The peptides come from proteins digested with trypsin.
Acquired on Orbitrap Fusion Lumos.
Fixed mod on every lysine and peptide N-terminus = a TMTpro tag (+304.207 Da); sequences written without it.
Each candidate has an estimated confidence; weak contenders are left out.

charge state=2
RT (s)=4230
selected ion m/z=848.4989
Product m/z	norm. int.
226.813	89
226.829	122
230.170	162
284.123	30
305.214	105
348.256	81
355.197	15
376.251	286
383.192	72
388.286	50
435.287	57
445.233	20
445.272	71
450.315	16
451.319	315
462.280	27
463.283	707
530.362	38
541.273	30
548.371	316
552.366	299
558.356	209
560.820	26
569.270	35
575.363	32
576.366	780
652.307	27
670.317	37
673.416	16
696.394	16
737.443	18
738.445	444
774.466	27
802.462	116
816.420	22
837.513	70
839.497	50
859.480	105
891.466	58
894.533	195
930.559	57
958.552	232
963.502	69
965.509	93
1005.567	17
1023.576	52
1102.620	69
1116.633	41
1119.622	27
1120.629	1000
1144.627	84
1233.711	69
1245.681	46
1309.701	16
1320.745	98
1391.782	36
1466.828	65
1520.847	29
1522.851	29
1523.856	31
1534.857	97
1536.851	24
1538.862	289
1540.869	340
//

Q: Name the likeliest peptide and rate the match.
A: ASIPEGVWTK (confidence 0.99)

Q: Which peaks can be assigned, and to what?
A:
int(PEG) 284.123
whole tag 305.214
a(1) 348.256
b(1) 376.251
int(PEGV) 383.192
a(2) 435.287
b(2)-H2O 445.272
y(1) 451.319
b(2) 463.283
a(3) 548.371
y(2) 552.366
b(3)-H2O 558.356
y(7)++ 560.820
int(PEGVW) 569.270
b(3) 576.366
int(PEGVWT) 670.317
b(4) 673.416
y(3) 738.445
a(5) 774.466
b(5) 802.462
y(4) 837.513
parent-H2O++ 839.497
b(6) 859.480
y(5) 894.533
a(7) 930.559
b(7) 958.552
y(6)-H2O 1005.567
y(6) 1023.576
y(7)-H2O 1102.620
a(8) 1116.633
y(7) 1120.629
b(8) 1144.627
y(8) 1233.711
b(9) 1245.681
y(9) 1320.745

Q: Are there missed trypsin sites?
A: No site was missed.

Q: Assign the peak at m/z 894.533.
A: m/z 894.533: y(5), the last 5 residues (GVWTK), charge 1+.

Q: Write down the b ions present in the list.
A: b1, b2, b3, b4, b5, b6, b7, b8 and b9.